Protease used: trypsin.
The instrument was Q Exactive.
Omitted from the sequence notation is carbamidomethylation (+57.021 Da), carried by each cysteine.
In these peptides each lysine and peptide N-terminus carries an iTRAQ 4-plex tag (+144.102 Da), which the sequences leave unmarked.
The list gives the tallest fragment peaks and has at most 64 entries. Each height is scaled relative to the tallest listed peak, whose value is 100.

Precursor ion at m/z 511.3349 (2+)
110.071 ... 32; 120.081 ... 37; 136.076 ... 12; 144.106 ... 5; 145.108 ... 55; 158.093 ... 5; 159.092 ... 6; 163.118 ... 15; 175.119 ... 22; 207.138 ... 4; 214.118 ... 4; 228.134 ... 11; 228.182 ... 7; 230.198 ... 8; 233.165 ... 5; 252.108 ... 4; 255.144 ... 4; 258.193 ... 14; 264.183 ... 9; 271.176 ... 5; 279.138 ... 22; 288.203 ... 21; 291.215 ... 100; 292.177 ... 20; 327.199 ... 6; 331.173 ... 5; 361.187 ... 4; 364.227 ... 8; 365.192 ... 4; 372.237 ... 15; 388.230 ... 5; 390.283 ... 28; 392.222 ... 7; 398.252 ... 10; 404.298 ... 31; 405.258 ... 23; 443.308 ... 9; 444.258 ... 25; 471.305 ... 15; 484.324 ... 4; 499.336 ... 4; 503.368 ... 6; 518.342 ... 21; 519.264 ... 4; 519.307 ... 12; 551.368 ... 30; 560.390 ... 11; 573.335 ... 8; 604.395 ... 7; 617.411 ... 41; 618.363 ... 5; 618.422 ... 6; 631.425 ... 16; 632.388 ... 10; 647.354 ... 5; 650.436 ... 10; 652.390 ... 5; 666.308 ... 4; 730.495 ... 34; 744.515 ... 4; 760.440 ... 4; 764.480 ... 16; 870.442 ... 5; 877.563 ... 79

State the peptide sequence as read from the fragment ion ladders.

With m/z 511.3349 and charge 2+, the precursor has a neutral mass of 1020.655 Da.

y ions: C-terminus first, starting mass water plus a proton (19.018):
y1 291.215: +272.197 = K(+144.10)
y2 390.283: +99.068 = V
y3 503.368: +113.085 = L/I
y4 560.390: +57.022 = G
y5 617.411: +57.021 = G
y6 730.495: +113.084 = L/I
Between the last y ion and the whole peptide (MH+): 291.17 = F with the terminal +144.10

Start at 1.007 (a proton) and follow the b series from the N-terminus:
b1 292.177: +291.170 = F with the terminal +144.10
b2 405.258: +113.081 = L/I
b? 519.307: +114.049 = maybe N, or G + G
b? 632.388: +113.081 = L/I
From the final b ion to the whole peptide (MH+ minus water): 371.26 = tentatively K(+144.10) + V, order unknown

So the match is FLGGLVK, and its mass works out to 1020.658 Da. The masses do not tell L from I, so that choice is not read from the ladders.

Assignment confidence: 0.99
Assignments:
* 291.215 = y1
* 390.283 = y2
* 503.368 = y3
* 560.390 = y4
* 617.411 = y5
* 730.495 = y6
* 292.177 = b1
* 405.258 = b2
* 519.307 = b4
* 632.388 = b5
* 264.183 = a1
* 604.395 = a5
* 228.134 = internal LGG
* 120.081 = imm F
* 145.108 = tag ion